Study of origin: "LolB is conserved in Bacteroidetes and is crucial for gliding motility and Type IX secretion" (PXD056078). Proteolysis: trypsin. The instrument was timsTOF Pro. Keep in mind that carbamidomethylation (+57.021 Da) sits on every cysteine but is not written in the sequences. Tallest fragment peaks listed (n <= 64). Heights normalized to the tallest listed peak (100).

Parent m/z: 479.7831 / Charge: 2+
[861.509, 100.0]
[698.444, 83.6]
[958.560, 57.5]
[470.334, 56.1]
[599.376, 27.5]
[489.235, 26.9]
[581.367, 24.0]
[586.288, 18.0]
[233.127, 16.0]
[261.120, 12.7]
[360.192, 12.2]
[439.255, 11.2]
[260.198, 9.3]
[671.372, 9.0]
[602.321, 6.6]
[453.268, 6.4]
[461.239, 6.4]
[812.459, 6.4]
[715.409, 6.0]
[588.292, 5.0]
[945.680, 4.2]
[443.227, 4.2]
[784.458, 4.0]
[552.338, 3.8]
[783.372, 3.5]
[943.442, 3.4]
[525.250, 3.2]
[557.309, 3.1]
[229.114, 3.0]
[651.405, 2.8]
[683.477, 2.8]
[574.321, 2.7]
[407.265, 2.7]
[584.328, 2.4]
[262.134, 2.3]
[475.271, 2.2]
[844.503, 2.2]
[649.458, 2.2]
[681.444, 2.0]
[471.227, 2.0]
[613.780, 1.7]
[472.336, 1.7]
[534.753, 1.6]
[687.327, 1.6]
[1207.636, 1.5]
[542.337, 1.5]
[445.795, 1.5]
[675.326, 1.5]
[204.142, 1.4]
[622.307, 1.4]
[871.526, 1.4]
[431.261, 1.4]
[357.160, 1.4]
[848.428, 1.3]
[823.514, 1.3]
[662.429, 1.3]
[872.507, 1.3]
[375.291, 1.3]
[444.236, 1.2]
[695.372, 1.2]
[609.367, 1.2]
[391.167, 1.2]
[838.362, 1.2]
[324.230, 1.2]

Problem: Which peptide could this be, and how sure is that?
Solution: {"PYVEPILK": "very high, 99%"}

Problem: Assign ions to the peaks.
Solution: 233.13 [a2]; 260.20 [y2]; 261.12 [b2]; 324.23 [internal PIL]; 360.19 [b3]; 431.26 [y7 2+]; 439.26 [internal VEPI]; 453.27 [internal EPIL]; 461.24 [a4]; 470.33 [y4]; 471.23 [b4-H2O]; 489.24 [b4]; 581.37 [y5-H2O]; 586.29 [b5]; 599.38 [y5]; 698.44 [y6]; 784.46 [a7]; 812.46 [b7]; 861.51 [y7]; 958.56 [precursor]